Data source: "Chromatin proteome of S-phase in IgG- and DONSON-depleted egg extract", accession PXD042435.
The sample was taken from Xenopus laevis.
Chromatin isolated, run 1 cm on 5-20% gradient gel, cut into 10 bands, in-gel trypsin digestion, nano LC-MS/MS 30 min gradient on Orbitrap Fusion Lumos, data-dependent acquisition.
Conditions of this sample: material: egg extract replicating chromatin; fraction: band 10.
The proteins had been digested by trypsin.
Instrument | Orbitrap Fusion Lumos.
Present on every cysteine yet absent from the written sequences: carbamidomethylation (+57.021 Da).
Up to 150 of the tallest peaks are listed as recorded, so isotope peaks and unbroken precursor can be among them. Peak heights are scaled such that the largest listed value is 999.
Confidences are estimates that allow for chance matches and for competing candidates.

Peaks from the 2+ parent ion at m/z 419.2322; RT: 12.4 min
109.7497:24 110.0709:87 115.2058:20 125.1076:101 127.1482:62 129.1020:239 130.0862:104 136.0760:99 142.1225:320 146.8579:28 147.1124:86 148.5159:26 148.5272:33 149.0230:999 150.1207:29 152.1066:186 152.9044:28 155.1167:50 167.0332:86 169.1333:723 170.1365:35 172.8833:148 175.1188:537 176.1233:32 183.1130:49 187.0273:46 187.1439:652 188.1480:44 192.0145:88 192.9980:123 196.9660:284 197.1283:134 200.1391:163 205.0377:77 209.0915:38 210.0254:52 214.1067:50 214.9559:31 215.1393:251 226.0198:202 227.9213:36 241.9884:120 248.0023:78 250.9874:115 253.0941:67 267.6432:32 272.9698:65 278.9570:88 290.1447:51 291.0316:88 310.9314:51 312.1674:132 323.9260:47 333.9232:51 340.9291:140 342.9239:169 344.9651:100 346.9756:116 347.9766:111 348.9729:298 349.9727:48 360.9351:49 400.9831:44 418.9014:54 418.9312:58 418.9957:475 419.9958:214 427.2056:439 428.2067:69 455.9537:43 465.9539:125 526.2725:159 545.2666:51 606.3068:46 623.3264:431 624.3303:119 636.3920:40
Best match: LTPVHDR (confidence 98%)
Mods: none
Elemental formula: C36H60N12O11
Calculated mass: 836.4505 Da
Explained intensity: 30%
Bonds covered: 5 of 6
Residues whose order the peaks leave open: L1-T2
Ions assigned: [(110.0709, "imm. H"), (175.1188, "y(1)"), (176.1233, "y(1) iso1"), (187.1439, "a(2)"), (188.1480, "a(2) iso1"), (197.1283, "b(2)-H2O"), (215.1393, "b(2)"), (290.1447, "y(2)"), (312.1674, "y(5)++"), (427.2056, "y(3)"), (428.2067, "y(3) iso1"), (526.2725, "y(4)"), (606.3068, "y(5)-NH3"), (623.3264, "y(5)"), (624.3303, "y(5) iso1")]